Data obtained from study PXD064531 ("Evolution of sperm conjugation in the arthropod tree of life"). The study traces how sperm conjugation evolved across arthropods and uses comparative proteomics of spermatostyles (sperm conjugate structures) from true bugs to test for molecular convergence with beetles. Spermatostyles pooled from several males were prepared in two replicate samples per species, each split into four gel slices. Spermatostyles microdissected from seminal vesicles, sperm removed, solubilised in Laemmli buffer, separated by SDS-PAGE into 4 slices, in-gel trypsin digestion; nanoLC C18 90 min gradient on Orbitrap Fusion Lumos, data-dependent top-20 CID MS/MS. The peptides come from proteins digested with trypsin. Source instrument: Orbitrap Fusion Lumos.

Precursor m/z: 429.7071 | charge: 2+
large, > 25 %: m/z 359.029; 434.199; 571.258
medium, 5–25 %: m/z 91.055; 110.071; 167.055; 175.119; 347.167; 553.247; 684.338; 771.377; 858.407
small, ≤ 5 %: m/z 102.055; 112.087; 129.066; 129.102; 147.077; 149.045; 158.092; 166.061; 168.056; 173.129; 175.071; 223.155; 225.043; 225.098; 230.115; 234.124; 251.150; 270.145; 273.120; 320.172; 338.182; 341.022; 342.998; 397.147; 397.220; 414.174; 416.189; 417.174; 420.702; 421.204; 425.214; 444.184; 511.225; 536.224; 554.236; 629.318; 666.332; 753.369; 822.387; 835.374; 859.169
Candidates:
1. SSIHSGDR (99%)
Elemental formula: C33H55N13O14 | Precursor mass error: +0.6 ppm | Share of listed intensity explained: 68% | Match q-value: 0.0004 | Observed mass: 857.400 Da | Residues the ladder does not order: G6-D7
Matched peaks:
| m/z | ion |
|---|---|
| 110.071 | imm H |
| 112.087 | imm R-NH3 |
| 147.077 | a2 |
| 158.092 | y1-NH3 |
| 175.071 | b2 |
| 175.119 | y1 |
| 223.155 | internal-IH-CO |
| 225.098 | internal-HS |
| 251.150 | internal-IH |
| 270.145 | b3-H2O |
| 273.120 | y2-NH3 |
| 320.172 | internal-SIH-H2O |
| 338.182 | internal-SIH |
| 347.167 | y3 |
| 397.147 | internal-HSGD |
| 397.220 | a4 |
| 416.189 | y4-H2O |
| 417.174 | y4-NH3 |
| 420.702 | precursor-H2O 2+ |
| 425.214 | b4 |
| 434.199 | y4 |
| 553.247 | y5-H2O |
| 554.236 | y5-NH3 |
| 571.258 | y5 |
| 666.332 | y6-H2O |
| 684.338 | y6 |
| 753.369 | y7-H2O |
| 771.377 | y7 |
| 858.407 | precursor |